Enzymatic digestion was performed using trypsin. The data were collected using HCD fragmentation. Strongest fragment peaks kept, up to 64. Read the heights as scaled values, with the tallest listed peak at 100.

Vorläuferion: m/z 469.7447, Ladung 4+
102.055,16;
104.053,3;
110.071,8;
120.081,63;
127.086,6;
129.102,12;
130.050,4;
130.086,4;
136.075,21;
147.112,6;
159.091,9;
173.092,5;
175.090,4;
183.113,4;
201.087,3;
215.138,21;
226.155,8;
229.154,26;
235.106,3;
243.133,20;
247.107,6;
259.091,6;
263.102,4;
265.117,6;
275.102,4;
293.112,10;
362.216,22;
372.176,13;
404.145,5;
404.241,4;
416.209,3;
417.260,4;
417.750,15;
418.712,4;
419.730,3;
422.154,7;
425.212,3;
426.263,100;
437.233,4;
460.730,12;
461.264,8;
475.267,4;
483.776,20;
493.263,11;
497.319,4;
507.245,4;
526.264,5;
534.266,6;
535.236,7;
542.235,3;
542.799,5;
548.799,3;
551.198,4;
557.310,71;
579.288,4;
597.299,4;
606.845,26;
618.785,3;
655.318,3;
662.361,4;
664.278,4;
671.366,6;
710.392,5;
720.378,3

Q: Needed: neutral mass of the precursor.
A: It comes to 1874.950 Da, via (m/z − 1.00728) × 4.

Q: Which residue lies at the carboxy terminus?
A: That is lysine (K).

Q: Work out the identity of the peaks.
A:
147.112 → y1
497.319 → y4
426.263 → y7++
483.776 → y8++
557.310 → y9++
606.845 → y10++
671.366 → y11++
243.133 → b2
372.176 → b3
535.236 → b4
664.278 → b5
129.102 → y1-H2O
130.086 → y1-NH3
226.155 → y2-H2O
417.260 → y7-H2O++
417.750 → y7-NH3++
475.267 → y8-NH3++
548.799 → y9-NH3++
662.361 → y11-H2O++
215.138 → a2
507.245 → a4
235.106 → int. FD-CO
259.091 → int. EE
263.102 → int. FD
265.117 → int. EY-CO
275.102 → int. EY-H2O
293.112 → int. EY
404.145 → int. EEY-H2O
422.154 → int. EEY
551.198 → int. EEYE
102.055 → E immonium
120.081 → F immonium
136.075 → Y immonium

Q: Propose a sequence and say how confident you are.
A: IEEYEVFDPTRPRPK
Certainty: 99%
Could also be: none close

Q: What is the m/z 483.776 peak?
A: The peak at m/z 483.776 is y8++: the last 8 residues (DPTRPRPK), charge 2+.

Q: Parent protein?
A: Adenylate kinase isoenzyme 5 (AK5, Q9Y6K8), residues 119 to 133.